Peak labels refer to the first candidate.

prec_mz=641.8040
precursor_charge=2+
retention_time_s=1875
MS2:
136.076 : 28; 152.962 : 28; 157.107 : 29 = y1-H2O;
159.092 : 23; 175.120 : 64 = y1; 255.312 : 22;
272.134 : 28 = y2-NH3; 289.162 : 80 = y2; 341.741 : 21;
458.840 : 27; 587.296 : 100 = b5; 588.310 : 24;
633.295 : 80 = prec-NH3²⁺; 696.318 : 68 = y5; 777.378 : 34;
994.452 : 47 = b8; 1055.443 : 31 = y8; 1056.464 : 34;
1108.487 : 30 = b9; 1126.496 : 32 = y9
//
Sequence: RAPFDMFENR
Match confidence: confident, 99%
Other candidates: none found
Modifications: none
Intensity explained: 71%
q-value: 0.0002

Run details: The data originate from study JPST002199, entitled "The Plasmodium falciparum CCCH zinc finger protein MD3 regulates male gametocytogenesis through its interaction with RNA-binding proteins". Conditions of this sample: organism: Plasmodium falciparum. Proteins were subjected to digestion with trypsin. Fragmentation was done with HCD.